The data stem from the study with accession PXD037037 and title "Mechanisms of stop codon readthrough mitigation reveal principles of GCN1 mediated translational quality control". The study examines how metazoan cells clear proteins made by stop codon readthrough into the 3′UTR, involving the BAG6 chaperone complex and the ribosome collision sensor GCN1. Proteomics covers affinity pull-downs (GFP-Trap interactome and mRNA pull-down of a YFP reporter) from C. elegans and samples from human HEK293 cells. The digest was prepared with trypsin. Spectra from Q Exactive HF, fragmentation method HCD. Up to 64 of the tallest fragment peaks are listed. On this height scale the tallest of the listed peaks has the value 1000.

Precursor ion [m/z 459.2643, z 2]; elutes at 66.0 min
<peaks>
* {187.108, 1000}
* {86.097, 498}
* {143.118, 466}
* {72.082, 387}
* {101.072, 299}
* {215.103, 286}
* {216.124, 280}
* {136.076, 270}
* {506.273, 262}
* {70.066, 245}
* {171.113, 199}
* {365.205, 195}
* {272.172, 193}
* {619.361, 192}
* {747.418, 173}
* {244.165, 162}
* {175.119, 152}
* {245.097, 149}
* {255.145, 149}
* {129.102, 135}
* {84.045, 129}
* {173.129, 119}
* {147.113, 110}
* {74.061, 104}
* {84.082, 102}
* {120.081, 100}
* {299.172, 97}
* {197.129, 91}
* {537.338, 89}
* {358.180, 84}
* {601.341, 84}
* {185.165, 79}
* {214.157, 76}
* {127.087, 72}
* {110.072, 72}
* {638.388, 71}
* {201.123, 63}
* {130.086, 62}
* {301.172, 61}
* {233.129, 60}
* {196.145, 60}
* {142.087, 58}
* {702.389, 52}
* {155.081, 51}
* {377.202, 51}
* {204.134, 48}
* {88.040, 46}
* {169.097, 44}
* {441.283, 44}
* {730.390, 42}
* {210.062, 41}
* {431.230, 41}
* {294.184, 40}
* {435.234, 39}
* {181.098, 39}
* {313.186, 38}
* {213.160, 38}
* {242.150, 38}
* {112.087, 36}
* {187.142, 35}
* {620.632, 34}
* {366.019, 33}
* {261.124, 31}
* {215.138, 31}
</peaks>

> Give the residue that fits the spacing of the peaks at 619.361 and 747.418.
Gap: 128.057 | Match: glutamine (Q) | Residue mass: 128.059

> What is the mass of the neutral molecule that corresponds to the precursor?
Neutral mass: 916.514 Da; formula: (m/z − 1.00728) × 2.

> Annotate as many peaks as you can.
mz,ion
175.119,y1
272.172,y2
435.234,y3
506.273,y4
619.361,y5
747.418,y6
171.113,b2
299.172,b3
255.145,y2-17
730.390,y6-17
143.118,a2
313.186,int. QIA
70.066,imm. P
72.082,imm. V
84.045,imm. Q-17
86.097,imm. L/I
101.072,imm. Q
112.087,imm. R-17
136.076,imm. Y

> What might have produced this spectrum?
1) AVQIAYPR: 0.99